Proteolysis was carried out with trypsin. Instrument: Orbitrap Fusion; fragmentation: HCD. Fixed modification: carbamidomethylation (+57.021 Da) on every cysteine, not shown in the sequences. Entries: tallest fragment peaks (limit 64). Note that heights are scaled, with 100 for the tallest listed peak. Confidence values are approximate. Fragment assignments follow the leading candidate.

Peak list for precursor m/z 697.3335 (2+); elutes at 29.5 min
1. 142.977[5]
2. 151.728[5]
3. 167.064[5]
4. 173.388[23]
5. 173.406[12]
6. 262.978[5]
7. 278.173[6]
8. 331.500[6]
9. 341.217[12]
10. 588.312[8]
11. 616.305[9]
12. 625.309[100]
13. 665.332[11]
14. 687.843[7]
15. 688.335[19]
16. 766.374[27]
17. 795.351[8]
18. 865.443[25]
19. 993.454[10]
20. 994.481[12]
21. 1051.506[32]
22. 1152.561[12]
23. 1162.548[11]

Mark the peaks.
m/z 665.332: y5
m/z 766.374: y6 +T
m/z 865.443: y7 +V
m/z 994.481: y8 +E
m/z 1051.506: y9 +G
m/z 1152.561: y10 +T
m/z 625.309: y11^2 +P
m/z 616.305: y11-H2O^2
m/z 688.335: p-H2O^2

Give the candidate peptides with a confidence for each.
GSPTGEVTFDEVR
ID confidence: 0.99
Other contenders: none close

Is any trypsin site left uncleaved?
Zero missed sites.

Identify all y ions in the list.
y5, y6, y7, y8, y9, y10 and y11.